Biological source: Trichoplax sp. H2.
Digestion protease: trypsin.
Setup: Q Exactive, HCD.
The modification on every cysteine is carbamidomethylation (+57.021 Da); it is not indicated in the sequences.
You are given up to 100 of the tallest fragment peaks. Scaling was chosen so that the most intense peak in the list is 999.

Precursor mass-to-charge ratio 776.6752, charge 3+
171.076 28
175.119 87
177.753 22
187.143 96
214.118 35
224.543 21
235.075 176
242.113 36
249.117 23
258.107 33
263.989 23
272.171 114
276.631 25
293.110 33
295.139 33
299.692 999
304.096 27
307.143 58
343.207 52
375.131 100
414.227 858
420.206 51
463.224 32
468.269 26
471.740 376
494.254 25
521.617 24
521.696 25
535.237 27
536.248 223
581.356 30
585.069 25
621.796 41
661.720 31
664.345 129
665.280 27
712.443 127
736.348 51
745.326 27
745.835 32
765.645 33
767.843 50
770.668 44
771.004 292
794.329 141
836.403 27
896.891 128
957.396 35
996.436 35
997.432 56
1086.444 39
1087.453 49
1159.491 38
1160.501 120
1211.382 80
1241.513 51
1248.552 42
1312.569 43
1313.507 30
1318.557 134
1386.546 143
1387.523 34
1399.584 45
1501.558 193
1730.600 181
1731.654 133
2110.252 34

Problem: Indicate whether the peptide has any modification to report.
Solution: No reportable modification.

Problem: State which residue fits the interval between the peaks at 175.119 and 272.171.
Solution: Spacing 97.052 -> proline (P), residue mass 97.053.

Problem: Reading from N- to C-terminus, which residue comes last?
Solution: The residue is arginine (R).

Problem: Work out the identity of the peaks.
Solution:
  175.119 y1
  272.171 y2
  299.692 y5 2+
  414.227 y8 2+
  463.224 y9-NH3 2+
  468.269 y4-NH3
  471.740 y9 2+
  536.248 b4
  581.356 y5-NH3
  621.796 y12 2+
  665.280 b5
  767.843 y14 2+
  770.668 prec-H2O 3+
  771.004 prec-NH3 3+
  794.329 b6
  896.891 y16 2+
  957.396 b7
  1086.444 b8
  1087.453 b8 isotope
  1386.546 b11
  1501.558 b12

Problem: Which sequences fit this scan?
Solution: RYTDEEYENADDGGDIGRPR
Assignment confidence: 0.99
Probably co-isolated: SM[+15.9949]SAYCTSIDGESK [z=2] - b2 235.075, y4 420.206, y5 535.237, y8 836.403, y10 1159.491